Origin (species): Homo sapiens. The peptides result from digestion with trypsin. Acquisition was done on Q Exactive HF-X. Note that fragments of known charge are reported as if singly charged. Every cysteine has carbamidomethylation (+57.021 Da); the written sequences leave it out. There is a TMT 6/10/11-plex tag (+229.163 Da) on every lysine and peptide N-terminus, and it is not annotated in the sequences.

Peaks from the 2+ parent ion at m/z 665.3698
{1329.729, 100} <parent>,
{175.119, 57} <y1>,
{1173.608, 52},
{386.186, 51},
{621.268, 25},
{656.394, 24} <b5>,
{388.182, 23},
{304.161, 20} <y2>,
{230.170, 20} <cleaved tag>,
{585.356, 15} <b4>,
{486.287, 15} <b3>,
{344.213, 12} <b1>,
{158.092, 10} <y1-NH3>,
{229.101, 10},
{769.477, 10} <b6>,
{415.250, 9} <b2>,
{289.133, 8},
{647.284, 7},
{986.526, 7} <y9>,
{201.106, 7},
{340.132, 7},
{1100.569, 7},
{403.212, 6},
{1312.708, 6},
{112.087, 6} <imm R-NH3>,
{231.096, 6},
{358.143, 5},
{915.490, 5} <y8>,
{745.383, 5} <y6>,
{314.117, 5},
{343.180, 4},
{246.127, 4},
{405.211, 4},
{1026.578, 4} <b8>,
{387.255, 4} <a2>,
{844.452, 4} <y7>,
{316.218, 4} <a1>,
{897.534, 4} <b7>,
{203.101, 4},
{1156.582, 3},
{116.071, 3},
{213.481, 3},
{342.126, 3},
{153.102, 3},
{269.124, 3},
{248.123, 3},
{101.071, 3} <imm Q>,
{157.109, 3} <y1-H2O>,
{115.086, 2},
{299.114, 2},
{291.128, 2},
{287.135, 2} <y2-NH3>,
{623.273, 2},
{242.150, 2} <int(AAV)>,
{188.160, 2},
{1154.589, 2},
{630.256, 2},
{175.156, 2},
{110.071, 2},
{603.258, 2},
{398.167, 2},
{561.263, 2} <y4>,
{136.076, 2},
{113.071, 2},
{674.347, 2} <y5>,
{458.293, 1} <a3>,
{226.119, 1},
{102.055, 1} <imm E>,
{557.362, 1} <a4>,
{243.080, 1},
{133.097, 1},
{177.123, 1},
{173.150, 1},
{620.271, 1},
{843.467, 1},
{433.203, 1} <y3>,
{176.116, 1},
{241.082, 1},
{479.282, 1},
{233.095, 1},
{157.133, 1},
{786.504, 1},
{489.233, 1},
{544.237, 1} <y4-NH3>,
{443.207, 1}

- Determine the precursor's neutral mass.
  The calculation (m/z − 1.00728) × 2 returns 1328.725 Da.

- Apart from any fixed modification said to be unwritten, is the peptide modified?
  The answer is no.

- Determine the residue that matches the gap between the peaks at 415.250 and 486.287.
  Between the peaks lies a gap of 71.037, matching alanine (A), for which the residue mass is 71.037.

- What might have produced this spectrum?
  NAAVALQEER, 0.99